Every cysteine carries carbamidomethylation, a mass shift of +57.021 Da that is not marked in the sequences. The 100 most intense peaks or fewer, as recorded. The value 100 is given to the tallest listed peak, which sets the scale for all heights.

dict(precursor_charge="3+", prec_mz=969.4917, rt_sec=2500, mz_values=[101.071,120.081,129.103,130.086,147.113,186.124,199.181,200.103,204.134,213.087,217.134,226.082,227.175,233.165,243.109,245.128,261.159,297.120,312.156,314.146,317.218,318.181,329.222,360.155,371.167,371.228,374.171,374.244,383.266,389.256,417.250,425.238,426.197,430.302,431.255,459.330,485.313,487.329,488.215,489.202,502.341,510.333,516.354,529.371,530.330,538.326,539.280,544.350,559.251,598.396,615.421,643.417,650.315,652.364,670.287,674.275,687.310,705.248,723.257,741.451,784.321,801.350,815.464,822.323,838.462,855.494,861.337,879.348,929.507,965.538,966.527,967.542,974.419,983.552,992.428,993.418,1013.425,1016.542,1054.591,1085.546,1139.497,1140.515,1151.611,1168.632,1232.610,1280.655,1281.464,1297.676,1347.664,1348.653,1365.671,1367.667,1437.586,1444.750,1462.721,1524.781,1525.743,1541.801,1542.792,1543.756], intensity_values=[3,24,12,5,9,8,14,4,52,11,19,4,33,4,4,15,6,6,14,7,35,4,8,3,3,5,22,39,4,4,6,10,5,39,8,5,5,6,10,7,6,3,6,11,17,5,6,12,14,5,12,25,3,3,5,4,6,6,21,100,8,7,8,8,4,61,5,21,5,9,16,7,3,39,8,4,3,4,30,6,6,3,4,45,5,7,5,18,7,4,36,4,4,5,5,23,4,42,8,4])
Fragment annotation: 147.113 = y1 +K, 204.134 = y2 +G, 317.218 = y3 +L, 430.302 = y4 +L, 529.371 = y5 +V, 741.451 = y7 +PD, 371.228 = y7++, 855.494 = y8 +N, 983.552 = y9 +Q, 1054.591 = y10 +A, 1168.632 = y11 +N, 1297.676 = y12 +E, 1444.750 = y13 +F, 1541.801 = y14 +P, 227.175 = b2 +LL, 374.244 = b3 +F, 487.329 = b4 +L, 544.350 = b5 +G, 643.417 = b6 +V, 815.464 = b8 +GD, 929.507 = b10 +GG, 1016.542 = b11 +S, 1365.671 = b14 +SFD, 1462.721 = b15 +P, 129.103 = y1-H2O, 130.086 = y1-NH3, 186.124 = y2-H2O, 838.462 = y8-NH3, 965.538 = y9-H2O, 966.527 = y9-NH3, 1151.611 = y11-NH3, 1280.655 = y12-NH3, 1524.781 = y14-NH3, 1347.664 = b14-H2O, 199.181 = a2, 459.330 = a4, 516.354 = a5, 615.421 = a6, 200.103 = int(AQ), 213.087 = int(DP), 217.134 = int(PF-CO), 233.165 = int(LF-CO), 243.109 = int(QN), 245.128 = int(PF), 261.159 = int(LF), 312.156 = int(PDV), 314.146 = int(NAQ), 318.181 = int(FLG), 360.155 = int(FDP), 374.171 = int(PFE), 383.266 = int(VLLG), 417.250 = int(FLGV), 425.238 = int(PDVL), 426.197 = int(NPDV), 488.215 = int(PFEN), 489.202 = int(DPFE), 538.326 = int(PDVLL), 559.251 = int(PFENA), 687.310 = int(PFENAQ), 101.071 = immonium Q, 120.081 = immonium F, 1542.792 = y14 13C
Putative peptide: LLFLGVGDGGSSFDPFENAQNPDVLLGK
Posterior probability: 0.99
Other candidates: none in contention
Mods: none; Calculated monoisotopic mass: 2905.4498 Da; Error: +1.2 ppm; Explained intensity: 81%; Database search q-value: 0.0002; Protein's organism: Acanthamoeba castellanii; Neutral mass: 2905.453 Da; Residues the ladder does not order: G7-D8, S12-D14, P22-D23

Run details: Sampled organism(s): Acanthamoeba castellanii str. Neff. Proteomic identification of cyst wall proteins of Acanthamoeba castellanii from purified mature cyst walls. Biological replicates were digested in solution or in gel with trypsin or chymotrypsin and analysed by LC-MS/MS to identify lectin families. Sample details: strain: Neff; material: purified mature cyst walls. The sample was digested using trypsin.